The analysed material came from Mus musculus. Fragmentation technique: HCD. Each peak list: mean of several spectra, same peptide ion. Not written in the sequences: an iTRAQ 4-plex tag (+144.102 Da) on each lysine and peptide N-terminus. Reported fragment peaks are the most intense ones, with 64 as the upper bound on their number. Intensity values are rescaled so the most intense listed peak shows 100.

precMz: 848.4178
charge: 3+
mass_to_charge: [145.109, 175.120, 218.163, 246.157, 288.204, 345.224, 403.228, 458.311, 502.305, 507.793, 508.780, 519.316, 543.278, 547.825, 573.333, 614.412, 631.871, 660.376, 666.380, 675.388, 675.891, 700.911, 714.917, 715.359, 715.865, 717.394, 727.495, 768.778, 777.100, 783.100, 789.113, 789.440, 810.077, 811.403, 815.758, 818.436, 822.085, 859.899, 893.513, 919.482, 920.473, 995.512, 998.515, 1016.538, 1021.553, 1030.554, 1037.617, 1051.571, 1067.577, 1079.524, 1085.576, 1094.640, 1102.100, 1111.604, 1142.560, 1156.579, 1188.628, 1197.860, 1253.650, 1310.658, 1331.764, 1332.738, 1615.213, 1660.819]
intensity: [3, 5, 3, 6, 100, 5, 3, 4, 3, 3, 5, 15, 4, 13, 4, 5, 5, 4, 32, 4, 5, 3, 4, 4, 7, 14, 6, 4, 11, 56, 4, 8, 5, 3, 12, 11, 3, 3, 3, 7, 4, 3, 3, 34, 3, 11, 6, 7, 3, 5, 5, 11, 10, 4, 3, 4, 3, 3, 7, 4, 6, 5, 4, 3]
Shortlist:
1. TVIRLPSGS[Phospho]GPAS[Phospho]PTTGSAVDIR - 70%
2. TVIRLPS[Phospho]GSGPAS[Phospho]PTTGSAVDIR - 30%
The site of the modification is ambiguous.
Labelled peaks for the first candidate: 175.120 = y1 | 288.204 = y2 | 403.228 = y3 | 502.305 = y4 | 573.333 = y5 | 660.376 = y6 | 717.394 = y7 | 818.436 = y8 | 919.482 = y9 | 1016.538 = y10 | 508.780 = y10²⁺ | 246.157 = b1 | 345.224 = b2 | 458.311 = b3 | 614.412 = b4 | 727.495 = b5 | 998.515 = y10-H2O | 1085.576 = y11-H3PO4 | 543.278 = y11-H3PO4²⁺ | 1156.579 = y12-H3PO4 | 1253.650 = y13-H3PO4 | 1310.658 = y14-H3PO4 | 859.899 = y18-H3PO4²⁺ | 1037.617 = b9-H3PO4 | 519.316 = b9-H3PO4²⁺ | 1094.640 = b10-H3PO4 | 547.825 = b10-H3PO4²⁺ | 631.871 = b12-H3PO4²⁺ | 715.359 = b13-H3PO4²⁺ | 1079.524 = b21-H3PO4²⁺ | 218.163 = a1 | 815.758 = p-H3PO4³⁺ | 145.109 = tag ion | 715.865 = b13-H3PO4²⁺ iso1 | 920.473 = y9 iso1